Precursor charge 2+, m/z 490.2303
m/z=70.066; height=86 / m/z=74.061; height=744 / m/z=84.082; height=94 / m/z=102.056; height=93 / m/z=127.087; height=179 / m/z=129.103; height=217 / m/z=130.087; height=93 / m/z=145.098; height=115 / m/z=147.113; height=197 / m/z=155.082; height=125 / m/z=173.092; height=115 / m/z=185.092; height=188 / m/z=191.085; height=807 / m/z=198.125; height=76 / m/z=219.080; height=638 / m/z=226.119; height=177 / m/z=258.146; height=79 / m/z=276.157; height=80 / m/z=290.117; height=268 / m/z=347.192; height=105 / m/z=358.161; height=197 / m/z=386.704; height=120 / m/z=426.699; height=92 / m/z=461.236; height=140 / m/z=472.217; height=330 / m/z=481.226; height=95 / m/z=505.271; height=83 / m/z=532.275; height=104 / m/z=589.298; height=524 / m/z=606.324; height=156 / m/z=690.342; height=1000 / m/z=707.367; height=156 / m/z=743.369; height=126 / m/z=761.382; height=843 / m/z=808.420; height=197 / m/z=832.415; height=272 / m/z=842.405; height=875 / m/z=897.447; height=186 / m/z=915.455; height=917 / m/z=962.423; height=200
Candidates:
1. M(ox)AATGANAEK, probability 99%
PTMs: oxidation on M1
Chemical formula: C38H66N12O16S
Calculated monoisotopic mass: 978.4440 Da
Intensity explained: 64%
Bonds covered: 9 of 9
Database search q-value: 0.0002
From protein: Uridine phosphorylase 1 (UPP1, Q16831)
Measured neutral mass: 978.446 Da
Peak annotations: immonium T = 74.06, immonium K-NH3 = 84.08, immonium E = 102.06, y1-H2O = 129.10, y1-NH3 = 130.09, int(AT-CO) = 145.10, y1 = 147.11, b2-CH4SO = 155.08, int(AT) = 173.09, a2 = 191.09, b2 = 219.08, b3-CH4SO = 226.12, y2-H2O = 258.15, y2 = 276.16, b3 = 290.12, y3 = 347.19, y4 = 461.24, p-H2O++ = 481.23, y5 = 532.28, y6 = 589.30, y7 = 690.34, y8-H2O = 743.37, y8 = 761.38, y9 = 832.42

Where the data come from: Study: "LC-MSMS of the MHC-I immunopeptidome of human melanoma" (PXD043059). The sample was taken from Homo sapiens. The sample: extract: MHC class I immunoprecipitated peptides. Enzyme field: none; sample not digested. Mass spectrometer: orbitrap.